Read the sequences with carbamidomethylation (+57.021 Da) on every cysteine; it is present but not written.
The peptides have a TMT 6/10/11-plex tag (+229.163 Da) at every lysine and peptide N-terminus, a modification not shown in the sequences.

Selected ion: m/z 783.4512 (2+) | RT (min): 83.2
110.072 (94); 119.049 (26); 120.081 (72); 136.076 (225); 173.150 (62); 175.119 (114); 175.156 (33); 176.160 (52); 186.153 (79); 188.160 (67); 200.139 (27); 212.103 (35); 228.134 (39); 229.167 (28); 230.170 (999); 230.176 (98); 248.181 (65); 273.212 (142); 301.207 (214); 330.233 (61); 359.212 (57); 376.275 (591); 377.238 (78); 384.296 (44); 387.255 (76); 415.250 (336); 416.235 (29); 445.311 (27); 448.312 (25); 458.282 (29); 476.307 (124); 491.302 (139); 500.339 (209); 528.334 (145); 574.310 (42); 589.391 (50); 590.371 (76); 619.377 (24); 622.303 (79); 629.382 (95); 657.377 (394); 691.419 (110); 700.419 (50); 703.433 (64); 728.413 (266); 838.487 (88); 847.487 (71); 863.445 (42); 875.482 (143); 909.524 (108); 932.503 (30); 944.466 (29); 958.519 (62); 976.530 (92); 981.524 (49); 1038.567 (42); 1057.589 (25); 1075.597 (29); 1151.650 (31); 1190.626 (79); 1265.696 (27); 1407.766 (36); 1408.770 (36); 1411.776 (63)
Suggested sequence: ANLEAFTVDK
Confidence: almost certain, 99%
Modifications: only the fixed ones; Monoisotopic mass: 1564.8867 Da; Precursor mass error: +0.8 ppm; Explained intensity: 71%; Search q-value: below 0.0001; Source protein: Kinesin-1 heavy chain (KIF5B, P33176); Residues: 385-394; Organism: Homo sapiens; Observed mass: 1564.888 Da; Residues the ladder does not order: none
Interpreted peaks: F immonium at 120.081, internal NL-CO at 200.139, internal NL at 228.134, whole tag at 230.170, a1 at 273.212, b1 at 301.207, y1 at 376.275, a2 at 387.255, b2 at 415.250, y2 at 491.302, a3 at 500.339, b3 at 528.334, y3 at 590.371, a4 at 629.382, b4 at 657.377, y4 at 691.419, a5 at 700.419, b5 at 728.413, y5 at 838.487, a6 at 847.487, b6 at 875.482, y6 at 909.524, b7-H2O at 958.519, b7 at 976.530, y7 at 1038.567, b8-H2O at 1057.589, b8 at 1075.597, y8 at 1151.650, b9 at 1190.626, y9 at 1265.696
Likely also present: FVINYDYPNSSEDYVHR [z=3] - y1 at 175.119, b2 at 476.307, y4 at 574.310, b3 at 589.391, b4 at 703.433, b6 at 981.524

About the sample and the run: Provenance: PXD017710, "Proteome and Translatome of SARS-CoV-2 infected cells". Taxonomy: Homo sapiens. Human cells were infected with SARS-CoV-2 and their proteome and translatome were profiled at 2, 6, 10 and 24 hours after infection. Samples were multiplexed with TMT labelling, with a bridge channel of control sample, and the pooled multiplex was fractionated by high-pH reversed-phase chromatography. Sample details: run type: fraction series; material: cells; fraction: 4. The digest was prepared with trypsin. Recorded with HCD fragmentation (instrument: Q Exactive HF).